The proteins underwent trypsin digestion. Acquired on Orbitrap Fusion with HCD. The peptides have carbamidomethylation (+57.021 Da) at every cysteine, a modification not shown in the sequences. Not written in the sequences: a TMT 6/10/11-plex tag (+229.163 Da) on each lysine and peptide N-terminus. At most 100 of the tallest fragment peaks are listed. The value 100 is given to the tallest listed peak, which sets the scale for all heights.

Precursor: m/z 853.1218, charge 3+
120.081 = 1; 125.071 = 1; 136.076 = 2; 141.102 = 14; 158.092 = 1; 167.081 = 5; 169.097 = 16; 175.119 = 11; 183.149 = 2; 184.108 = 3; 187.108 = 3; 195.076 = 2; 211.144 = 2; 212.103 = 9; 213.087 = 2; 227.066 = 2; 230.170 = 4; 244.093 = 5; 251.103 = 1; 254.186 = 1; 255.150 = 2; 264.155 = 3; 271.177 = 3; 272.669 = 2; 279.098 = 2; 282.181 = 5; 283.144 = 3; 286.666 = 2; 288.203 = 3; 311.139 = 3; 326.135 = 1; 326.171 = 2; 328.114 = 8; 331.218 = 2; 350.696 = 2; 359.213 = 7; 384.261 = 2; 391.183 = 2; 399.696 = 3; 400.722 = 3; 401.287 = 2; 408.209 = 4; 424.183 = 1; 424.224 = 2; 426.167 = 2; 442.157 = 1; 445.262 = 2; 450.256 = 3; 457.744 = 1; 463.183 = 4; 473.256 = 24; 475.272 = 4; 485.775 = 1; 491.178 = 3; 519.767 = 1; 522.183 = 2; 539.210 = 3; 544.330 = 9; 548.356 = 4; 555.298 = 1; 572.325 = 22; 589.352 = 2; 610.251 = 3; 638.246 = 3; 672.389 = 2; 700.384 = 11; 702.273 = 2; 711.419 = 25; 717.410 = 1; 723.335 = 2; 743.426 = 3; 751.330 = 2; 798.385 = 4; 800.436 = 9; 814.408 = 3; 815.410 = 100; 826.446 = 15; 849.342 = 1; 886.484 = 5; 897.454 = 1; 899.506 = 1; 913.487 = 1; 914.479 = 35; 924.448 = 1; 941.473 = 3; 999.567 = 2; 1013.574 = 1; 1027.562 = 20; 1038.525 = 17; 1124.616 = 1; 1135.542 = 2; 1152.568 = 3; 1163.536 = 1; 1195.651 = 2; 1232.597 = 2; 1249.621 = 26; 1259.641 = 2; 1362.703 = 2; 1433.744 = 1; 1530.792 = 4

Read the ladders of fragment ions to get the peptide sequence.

The precursor at m/z 853.1218 with charge 3+ has a neutral mass of 2556.344 Da.

y-ion ladder, read starting at the C-terminus, from H2O plus a proton (19.018):
y1 175.119: +156.101 = R
y2 288.203: +113.084 = L/I
y3 401.287: +113.084 = L/I
y4 548.356: +147.069 = F
y5 711.419: +163.063 = Y
y6 826.446: +115.027 = D
y7 941.473: +115.027 = D
y8 1038.525: +97.052 = P
y9 1152.568: +114.043 = N
y10 1249.621: +97.053 = P
y11 1362.703: +113.082 = L/I
y12 1433.744: +71.041 = A
y13 1530.792: +97.048 = P
Subtracting the last y ion from MH+: 1026.56 = residues not identified by this step

b ions read from the N-terminal end; the starting point is a proton (1.007):
b1 359.213: +358.206 = E with the terminal +229.16
b2 473.256: +114.043 = N
b3 572.325: +99.069 = V
b4 700.384: +128.059 = Q
b5 815.410: +115.026 = D
b6 914.479: +99.069 = V
b7 1027.562: +113.083 = L/I
b8 1124.616: +97.054 = P
b9 1195.651: +71.035 = A

With a calculated mass of 2556.343 Da, ENVQDVLPALPNPDDYFLLR is the matched peptide. Note that the steps do not separate L from I.

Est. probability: 99%
Assigned peaks:
mz,ion
175.119,y(1)
288.203,y(2)
401.287,y(3)
548.356,y(4)
711.419,y(5)
826.446,y(6)
941.473,y(7)
1038.525,y(8)
519.767,y(8)^2
1152.568,y(9)
1249.621,y(10)
1362.703,y(11)
1433.744,y(12)
1530.792,y(13)
359.213,b(1)
473.256,b(2)
572.325,b(3)
700.384,b(4)
815.410,b(5)
914.479,b(6)
1027.562,b(7)
1124.616,b(8)
1195.651,b(9)
158.092,y(1)-NH3
271.177,y(2)-NH3
384.261,y(3)-NH3
924.448,y(7)-NH3
1135.542,y(9)-NH3
1232.597,y(10)-NH3
555.298,b(3)-NH3
798.385,b(5)-NH3
897.454,b(6)-NH3
331.218,a(1)
445.262,a(2)
544.330,a(3)
672.389,a(4)
886.484,a(6)
999.567,a(7)
141.102,internal-PA-CO
169.097,internal-PA
183.149,internal-LP-CO
184.108,internal-PN-CO
211.144,internal-LP
212.103,internal-PN
213.087,internal-PD
244.093,internal-QD
251.103,internal-DY-CO
279.098,internal-DY
282.181,internal-LPA
283.144,internal-YF-CO
311.139,internal-YF
328.114,internal-PDD
424.183,internal-PNPD
424.224,internal-YFL
426.167,internal-DYF
442.157,internal-NPDD
491.178,internal-PDDY
539.210,internal-PNPDD
638.246,internal-PDDYF
702.273,internal-PNPDDY
751.330,internal-PDDYFL
120.081,imm. F
136.076,imm. Y
230.170,intact tag